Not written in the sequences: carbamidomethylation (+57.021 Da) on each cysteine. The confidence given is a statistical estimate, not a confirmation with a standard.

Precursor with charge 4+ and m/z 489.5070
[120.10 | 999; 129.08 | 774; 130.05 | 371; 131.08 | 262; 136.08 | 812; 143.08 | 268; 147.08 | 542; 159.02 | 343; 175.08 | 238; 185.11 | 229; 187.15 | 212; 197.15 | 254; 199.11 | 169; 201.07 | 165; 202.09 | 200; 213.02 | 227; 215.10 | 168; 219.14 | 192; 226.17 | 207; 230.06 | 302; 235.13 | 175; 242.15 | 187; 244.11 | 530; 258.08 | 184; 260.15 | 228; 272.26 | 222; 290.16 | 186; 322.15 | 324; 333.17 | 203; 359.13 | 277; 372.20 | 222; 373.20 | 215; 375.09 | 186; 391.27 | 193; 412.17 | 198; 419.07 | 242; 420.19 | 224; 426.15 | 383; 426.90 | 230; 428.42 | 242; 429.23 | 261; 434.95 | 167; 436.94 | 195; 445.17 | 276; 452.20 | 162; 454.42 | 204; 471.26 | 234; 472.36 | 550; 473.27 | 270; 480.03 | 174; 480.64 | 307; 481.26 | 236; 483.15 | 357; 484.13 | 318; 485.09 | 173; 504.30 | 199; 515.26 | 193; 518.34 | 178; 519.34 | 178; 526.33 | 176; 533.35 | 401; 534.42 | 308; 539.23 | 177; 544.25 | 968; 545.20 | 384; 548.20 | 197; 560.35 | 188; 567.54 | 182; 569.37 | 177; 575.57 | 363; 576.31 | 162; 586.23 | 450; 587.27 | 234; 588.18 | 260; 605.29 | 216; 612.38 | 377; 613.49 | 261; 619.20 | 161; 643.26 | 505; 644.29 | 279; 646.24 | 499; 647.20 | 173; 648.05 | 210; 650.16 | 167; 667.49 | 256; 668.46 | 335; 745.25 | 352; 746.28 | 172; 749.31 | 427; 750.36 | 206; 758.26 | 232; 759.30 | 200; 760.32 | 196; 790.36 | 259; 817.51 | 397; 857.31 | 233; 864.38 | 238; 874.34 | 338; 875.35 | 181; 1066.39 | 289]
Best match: TGYVYRNPDVFVGDKPK
Reliability: 99%
Could also be: n/a
Mods: none
Monoisotopic mass: 1953.9949 Da
Error: +2.1 ppm
Intensity explained: 28%
Bond coverage: 9 of 16
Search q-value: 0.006
Residues whose order the peaks leave open: T1-G2, V4-D9, G13-D14
Labelled peaks: immonium F 120.10; y5 544.25; immonium Y 136.08; y1-H2O 129.08; y1 147.08; y2 244.11; y6 643.26; y14(2+) 817.51; y5+i 545.20; b2 159.02; b3 or y6(2+) 322.15; b9 1066.39; y6+i 644.29; y8(2+) 445.17; y7 790.36; y3 372.20

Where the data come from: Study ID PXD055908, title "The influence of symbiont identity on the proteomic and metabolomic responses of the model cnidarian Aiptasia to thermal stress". Origin (species): Exaiptasia diaphana. Sample details: material: host tissue fraction (symbionts removed). The digest was prepared with trypsin. Tandem mass spectra were obtained on Orbitrap Fusion Lumos by means of HCD fragmentation. The fragment scans are low resolution (about ±0.5 m/z).